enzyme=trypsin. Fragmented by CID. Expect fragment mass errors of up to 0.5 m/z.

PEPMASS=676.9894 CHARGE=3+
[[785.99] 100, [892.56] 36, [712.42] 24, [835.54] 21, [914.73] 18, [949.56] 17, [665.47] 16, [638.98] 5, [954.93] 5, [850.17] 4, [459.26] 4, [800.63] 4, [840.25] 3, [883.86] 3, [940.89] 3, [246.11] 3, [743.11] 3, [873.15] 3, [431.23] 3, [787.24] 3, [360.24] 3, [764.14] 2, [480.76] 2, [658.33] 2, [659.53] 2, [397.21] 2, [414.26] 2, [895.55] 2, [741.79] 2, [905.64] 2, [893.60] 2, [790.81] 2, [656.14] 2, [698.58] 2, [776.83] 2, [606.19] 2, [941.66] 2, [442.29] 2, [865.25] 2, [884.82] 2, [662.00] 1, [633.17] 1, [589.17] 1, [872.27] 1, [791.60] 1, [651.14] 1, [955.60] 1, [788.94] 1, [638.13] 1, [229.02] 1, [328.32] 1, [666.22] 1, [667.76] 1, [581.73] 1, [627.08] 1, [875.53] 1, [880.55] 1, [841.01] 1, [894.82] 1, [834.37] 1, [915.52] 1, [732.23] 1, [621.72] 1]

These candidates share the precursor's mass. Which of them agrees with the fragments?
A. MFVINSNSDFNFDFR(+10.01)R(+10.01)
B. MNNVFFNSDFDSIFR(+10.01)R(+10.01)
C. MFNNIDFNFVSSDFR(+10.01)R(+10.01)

The answer is B. Matching the b and y ions to the spectrum gives 4 for A, 13 for B and 3 for C.

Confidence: 99%
Fragment assignments: 785.99 is y12++ | 892.56 is y14++ | 712.42 is y11++ | 835.54 is y13++ | 949.56 is y15++ | 638.98 is y10++ | 459.26 is b4+ | 246.11 is b2+ | 431.23 is a4+ | 360.24 is b3+ | 480.76 is y7++